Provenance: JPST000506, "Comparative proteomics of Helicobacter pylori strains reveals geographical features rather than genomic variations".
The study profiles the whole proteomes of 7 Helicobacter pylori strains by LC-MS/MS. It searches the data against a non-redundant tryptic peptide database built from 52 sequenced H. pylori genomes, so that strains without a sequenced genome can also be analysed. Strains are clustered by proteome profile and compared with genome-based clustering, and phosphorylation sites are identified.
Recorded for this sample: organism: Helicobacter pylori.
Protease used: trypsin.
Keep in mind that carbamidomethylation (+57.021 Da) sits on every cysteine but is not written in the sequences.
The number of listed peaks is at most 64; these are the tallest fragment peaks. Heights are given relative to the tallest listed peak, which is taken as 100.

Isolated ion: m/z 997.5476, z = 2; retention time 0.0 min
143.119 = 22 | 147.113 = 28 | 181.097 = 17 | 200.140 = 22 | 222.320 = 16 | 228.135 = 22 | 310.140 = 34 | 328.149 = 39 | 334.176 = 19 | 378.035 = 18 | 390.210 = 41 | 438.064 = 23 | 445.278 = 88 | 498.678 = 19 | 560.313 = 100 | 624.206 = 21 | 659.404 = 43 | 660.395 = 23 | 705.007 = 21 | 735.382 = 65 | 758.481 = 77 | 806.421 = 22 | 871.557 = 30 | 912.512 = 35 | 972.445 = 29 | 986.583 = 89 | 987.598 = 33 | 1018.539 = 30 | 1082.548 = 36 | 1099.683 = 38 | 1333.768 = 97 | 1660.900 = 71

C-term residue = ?
The residue is lysine (K).

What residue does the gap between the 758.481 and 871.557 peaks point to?
The difference is 113.076, which corresponds to leucine or isoleucine (L/I), residue mass 113.084.

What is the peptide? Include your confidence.
GIYPTESFIDIVTLAQVK - secure

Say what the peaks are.
143.119 = a2 | 147.113 = y1 | 200.140 = internal QV-CO | 228.135 = internal QV | 310.140 = internal PTE-H2O | 328.149 = internal PTE | 334.176 = b3 | 445.278 = y4 | 659.404 = y6 | 758.481 = y7 | 871.557 = y8 | 986.583 = y9 | 1099.683 = y10 | 1333.768 = y12 | 1660.900 = y15

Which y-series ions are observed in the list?
y1, y4, y6, y7, y8, y9, y10, y12 and y15.

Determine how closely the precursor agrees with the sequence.
With a calculated m/z of 997.5459, the error comes to +1.7 ppm.